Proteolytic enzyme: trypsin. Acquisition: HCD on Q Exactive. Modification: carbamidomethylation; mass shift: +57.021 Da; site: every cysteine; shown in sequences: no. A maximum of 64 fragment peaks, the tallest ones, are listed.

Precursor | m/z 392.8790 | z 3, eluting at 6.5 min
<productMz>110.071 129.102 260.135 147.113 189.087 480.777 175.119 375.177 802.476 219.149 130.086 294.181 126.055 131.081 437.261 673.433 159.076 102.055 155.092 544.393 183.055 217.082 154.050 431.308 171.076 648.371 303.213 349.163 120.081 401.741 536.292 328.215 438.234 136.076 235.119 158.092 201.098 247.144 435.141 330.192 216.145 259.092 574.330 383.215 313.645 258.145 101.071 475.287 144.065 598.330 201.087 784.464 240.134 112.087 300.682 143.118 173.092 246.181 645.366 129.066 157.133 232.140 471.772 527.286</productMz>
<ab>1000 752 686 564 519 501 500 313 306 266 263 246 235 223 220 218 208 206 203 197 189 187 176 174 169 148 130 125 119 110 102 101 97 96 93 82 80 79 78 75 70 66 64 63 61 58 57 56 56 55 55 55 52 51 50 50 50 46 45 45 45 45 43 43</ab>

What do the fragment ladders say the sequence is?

The precursor is at m/z 392.8790, its charge is 3+, and its neutral mass is 1175.615 Da.

y series, C-terminal end first, starting from the mass of water plus a proton (19.018):
y1 175.119: +156.101 = R
y2 303.213: +128.094 = K
y3 431.308: +128.095 = K
y4 544.393: +113.085 = L/I
y5 673.433: +129.040 = E
y6 802.476: +129.043 = E
Spacing between the final y ion and MH+: 374.15 = a stretch of undetermined residues

Result: {374.15}EELKKR, incomplete where a mass is shown. L = Leu or Ile.

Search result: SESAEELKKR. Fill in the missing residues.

The gap of 374.15 is SESA, calculated 374.144.
Whole peptide: calculated 1175.615 Da, measured 1175.615.

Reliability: 0.99
Peak labels:
* 102.055 = immonium E
* 112.087 = immonium R-NH3
* 158.092 = y1-NH3+
* 175.119 = y1+
* 189.087 = a2+
* 217.082 = b2+
* 303.213 = y2+
* 328.215 = y5-H2O++
* 401.741 = y6++
* 431.308 = y3+
* 437.261 = y7++
* 471.772 = y8-H2O++
* 480.777 = y8++
* 536.292 = y9-H2O++
* 544.393 = y4+
* 673.433 = y5+
* 784.464 = y6-H2O+
* 802.476 = y6+